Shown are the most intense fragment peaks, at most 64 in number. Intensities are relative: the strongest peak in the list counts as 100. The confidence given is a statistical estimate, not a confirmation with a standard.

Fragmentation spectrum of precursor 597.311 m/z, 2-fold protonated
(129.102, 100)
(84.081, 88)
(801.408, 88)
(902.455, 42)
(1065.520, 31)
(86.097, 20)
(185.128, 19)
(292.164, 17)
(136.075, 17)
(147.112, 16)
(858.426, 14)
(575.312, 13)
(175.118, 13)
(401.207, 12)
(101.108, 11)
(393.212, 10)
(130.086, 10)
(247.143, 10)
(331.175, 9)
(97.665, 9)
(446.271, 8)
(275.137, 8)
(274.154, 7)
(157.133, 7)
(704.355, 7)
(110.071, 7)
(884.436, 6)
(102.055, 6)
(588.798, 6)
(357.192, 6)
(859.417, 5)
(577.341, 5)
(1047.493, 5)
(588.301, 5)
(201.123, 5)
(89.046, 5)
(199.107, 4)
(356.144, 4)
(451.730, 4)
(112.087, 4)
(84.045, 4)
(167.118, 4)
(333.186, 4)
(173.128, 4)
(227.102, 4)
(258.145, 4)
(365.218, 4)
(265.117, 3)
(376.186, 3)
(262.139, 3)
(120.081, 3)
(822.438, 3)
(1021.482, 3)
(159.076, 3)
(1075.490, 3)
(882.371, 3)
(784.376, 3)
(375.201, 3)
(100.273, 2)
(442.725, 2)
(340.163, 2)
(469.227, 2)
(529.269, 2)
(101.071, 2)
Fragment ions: y1 +R = 175.12, y3 +SA = 333.19, y4 +I = 446.27, y5 +E = 575.31, y6 +Q(+0.98) = 704.36, y7 +P = 801.41, y7^2 = 401.21, y8 +T = 902.46, y8^2 = 451.73, y9 +Y = 1065.52, b2 +KY = 292.16, b3 +T = 393.21, y7-NH3 = 784.38, y8-H2O = 884.44, y8-H2O^2 = 442.73, b2-H2O = 274.15, b2-NH3 = 275.14, b3-H2O = 375.20, b3-NH3 = 376.19, a1 = 101.11, a3 = 365.22, p-H2O^2 = 588.30, p-NH3^2 = 588.80, int SA = 159.08, int IS-CO = 173.13, int TP = 199.11, int IS = 201.12, int PQ(+0.98) = 227.10, int YT = 265.12, int PQ(+0.98)E = 356.14, int PQ(+0.98)EI = 469.23, imm(E-H2O) = 84.05, imm(K-NH3) = 84.08, imm(L/I) = 86.10, imm(E) = 102.06, imm(R-NH3) = 112.09, imm(Y) = 136.08
Call: KYTPQ(+0.98)EISAR (confidence 0.99)
Formula: C52H84N14O18; Theoretical neutral mass: 1192.6088 Da; Intensity explained: 64%; Bond coverage: 8 of 9

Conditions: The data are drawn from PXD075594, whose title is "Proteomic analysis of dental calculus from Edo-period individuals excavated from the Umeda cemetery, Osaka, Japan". The sample: organism: Homo sapiens; material: dental calculus (archaeological). The protease here was trypsin. Mass spectrometer: Q Exactive Plus. Fragmentation method: HCD.